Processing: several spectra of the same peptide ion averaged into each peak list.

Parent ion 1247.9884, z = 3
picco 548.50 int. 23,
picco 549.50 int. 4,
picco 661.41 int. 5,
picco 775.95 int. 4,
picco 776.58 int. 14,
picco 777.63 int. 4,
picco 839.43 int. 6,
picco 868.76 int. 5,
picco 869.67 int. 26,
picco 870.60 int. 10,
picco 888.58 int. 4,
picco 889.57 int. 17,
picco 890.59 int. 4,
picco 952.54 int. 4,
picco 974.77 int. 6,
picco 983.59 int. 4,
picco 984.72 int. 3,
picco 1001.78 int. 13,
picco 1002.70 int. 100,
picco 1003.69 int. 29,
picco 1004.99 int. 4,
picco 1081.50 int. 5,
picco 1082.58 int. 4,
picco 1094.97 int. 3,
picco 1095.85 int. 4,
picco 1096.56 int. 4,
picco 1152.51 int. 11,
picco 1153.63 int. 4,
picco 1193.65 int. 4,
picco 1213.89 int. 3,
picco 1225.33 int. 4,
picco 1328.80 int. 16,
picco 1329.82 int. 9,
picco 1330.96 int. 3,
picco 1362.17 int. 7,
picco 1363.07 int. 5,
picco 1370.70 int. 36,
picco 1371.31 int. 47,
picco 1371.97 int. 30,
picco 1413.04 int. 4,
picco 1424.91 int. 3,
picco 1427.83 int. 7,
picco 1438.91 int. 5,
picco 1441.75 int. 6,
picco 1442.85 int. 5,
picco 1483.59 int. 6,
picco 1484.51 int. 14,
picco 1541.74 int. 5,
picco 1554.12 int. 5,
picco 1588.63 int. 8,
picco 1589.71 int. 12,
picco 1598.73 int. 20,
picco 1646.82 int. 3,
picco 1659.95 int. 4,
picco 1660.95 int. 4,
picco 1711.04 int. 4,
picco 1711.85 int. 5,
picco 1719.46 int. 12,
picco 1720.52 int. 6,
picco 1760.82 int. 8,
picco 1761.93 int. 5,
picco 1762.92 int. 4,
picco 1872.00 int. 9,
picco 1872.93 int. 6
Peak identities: y2 548.50, y2+i 549.50, b3 661.41, b4 776.58, b4+i 777.63, y5 869.67, y5+i 870.60, b5 889.57, b5+i 890.59, b6 1002.70, b6+i 1003.69, y18^2 1152.51, y9 1328.80, y9+i 1329.82, y22^2 1370.70, b22-H2O^2 1371.97, y10-NH3 1424.91, b10 1438.91, y10 1441.75, y10+i 1442.85, y26-NH3^2 or b26-NH3^2 1589.71, y12 1659.95, y12+i 1660.95
Proposed sequence: (itraq8)-QDLDLLPPEIDSAELEAFLGC(cam)ELPSHPK(itraq8) - 99%
Mods: an iTRAQ 8-plex tag on the N-terminus, carbamidomethylation on C21 and an iTRAQ 8-plex tag on K28
Molecular formula: C153[13C]14H265N39[15N]2O53S
Theoretical neutral mass: 3740.9433 Da
Explained intensity: 57%
Cleavages seen: 10 of 27
Order not fixed by the main ion series: Q1-L3, P7-I10, D11-E16, A17-F18, G20-L23, P24-H26, P27-K28

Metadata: The biological material was derived from Arabidopsis thaliana. The peptide ions were fragmented by CID. Fragments were measured at unit resolution, so match them within 0.5 m/z.